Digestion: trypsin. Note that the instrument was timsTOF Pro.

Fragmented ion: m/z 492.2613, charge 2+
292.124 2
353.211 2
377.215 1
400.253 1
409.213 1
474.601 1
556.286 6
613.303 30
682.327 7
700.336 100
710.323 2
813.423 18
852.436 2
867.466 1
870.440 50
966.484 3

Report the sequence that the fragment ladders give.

The precursor has m/z 492.2613 and charge 2+, which gives a neutral mass of 982.508 Da.

The y series goes from the C-terminus, and its starting value is water plus a proton (19.018):
y? 409.213: +390.195 = a gap, not read here
y? 556.286: +147.073 = F
y? 613.303: +57.017 = G
y? 700.336: +87.033 = S
y? 813.423: +113.087 = L/I
y? 870.440: +57.017 = G
Whole peptide (MH+) minus the last y ion: 113.08 = L/I

The steps fix LGLSGF<gap 390.195>, where a mass stands for residues that they leave open. I and L are not distinguished.

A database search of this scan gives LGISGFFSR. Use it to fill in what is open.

- FSR: calculated 390.202, observed 390.195
The whole peptide comes to 982.524 Da, against 982.508 measured.

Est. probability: 0.99
Ion assignments: {"y6": 700.336, "y8": 870.440, "y5": 613.303, "y7": 813.423, "y6-H2O": 682.327, "y4": 556.286, "y8-H2O": 852.436, "b4-H2O": 353.211, "y3": 409.213}